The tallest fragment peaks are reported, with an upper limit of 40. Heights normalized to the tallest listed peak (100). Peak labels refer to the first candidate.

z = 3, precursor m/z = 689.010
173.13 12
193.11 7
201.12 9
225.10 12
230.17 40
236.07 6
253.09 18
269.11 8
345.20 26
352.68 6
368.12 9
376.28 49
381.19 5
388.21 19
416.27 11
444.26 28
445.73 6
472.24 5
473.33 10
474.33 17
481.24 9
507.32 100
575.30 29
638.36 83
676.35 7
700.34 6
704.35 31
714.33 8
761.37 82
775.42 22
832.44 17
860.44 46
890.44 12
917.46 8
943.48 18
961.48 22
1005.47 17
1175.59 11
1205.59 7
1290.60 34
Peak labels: 173.13 (internal VT-CO), 201.12 (internal VT), 225.10 (internal DH-CO), 230.17 (intact tag), 253.09 (internal DH), 269.11 (internal HM), 345.20 (b1), 368.12 (internal DDH), 376.28 (y1), 388.21 (y4++), 416.27 (a2), 444.26 (b2), 445.73 (y5++), 507.32 (y2), 575.30 (b3), 638.36 (y3), 676.35 (a4), 704.35 (b4), 714.33 (b11++), 761.37 (b5), 775.42 (y4), 832.44 (a6), 860.44 (b6), 890.44 (y5), 943.48 (b7-H2O), 961.48 (b7), 1005.47 (y6), 1175.59 (b9), 1205.59 (y8), 1290.60 (b10)
Interpretation: (+229.16)-DVMEGVTVDDHMMK(+229.16) - confident, 99%
Calculated mass: 2064.0096 Da | Share of listed intensity explained: 91% | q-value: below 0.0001 | Protein match: DBIRD complex subunit ZNF326 (ZNF326, Q5BKZ1) | Residues: 388-401 | Precursor neutral mass: 2064.008 Da

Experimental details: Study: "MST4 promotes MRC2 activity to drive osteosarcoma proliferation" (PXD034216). Organism(s): Homo sapiens. The sample: strain: SaOS-2; material: osteosarcoma cells; tmt mix: MST4 overexpression and empty vector control, three replicates each. Protease for the digest: trypsin. The measurements used Orbitrap Fusion as the mass spectrometer and HCD for fragmentation.